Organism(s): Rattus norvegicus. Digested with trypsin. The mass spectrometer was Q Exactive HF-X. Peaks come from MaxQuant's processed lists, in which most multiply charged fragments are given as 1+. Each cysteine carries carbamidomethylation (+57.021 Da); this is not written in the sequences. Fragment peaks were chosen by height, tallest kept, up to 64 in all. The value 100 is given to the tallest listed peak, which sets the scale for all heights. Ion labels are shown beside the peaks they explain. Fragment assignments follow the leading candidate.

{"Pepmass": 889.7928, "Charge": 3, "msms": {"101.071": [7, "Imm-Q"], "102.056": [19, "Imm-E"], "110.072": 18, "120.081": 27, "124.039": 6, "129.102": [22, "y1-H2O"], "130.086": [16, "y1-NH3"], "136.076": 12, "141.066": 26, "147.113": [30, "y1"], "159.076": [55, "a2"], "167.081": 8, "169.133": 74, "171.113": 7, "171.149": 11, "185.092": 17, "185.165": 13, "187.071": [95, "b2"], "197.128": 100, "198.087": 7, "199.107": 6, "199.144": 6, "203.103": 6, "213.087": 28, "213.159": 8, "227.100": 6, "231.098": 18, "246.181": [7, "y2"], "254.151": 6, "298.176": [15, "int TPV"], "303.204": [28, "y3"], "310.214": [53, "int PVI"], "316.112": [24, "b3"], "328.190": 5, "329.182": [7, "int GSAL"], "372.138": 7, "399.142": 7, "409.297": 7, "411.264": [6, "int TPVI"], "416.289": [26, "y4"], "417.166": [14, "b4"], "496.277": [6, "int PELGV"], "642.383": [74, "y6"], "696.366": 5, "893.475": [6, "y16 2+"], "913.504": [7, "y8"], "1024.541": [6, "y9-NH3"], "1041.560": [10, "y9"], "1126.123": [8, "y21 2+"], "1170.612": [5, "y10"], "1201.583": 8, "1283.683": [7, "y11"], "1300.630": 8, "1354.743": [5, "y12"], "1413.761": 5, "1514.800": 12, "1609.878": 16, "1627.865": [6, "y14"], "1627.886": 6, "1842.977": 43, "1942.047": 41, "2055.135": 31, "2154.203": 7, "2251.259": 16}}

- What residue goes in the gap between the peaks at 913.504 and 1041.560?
  The residue matching the gap of 128.056 is glutamine (Q), residue mass 128.059.

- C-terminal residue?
  Lysine, K.

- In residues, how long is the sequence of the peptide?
  Its length is 25 residues.

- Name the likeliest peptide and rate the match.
  GEETPVIVGSALCALEQRDPELGVK
Confidence: confident, 99%
Other possibilities: none

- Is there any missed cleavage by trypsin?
  The count is 1, after R18.

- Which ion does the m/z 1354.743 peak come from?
  The m/z 1354.743 peak is y12, meaning the last 12 residues (ALEQRDPELGVK), charge 1+.

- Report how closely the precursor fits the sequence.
  theoretical_mz=889.7935; error=-0.7 ppm.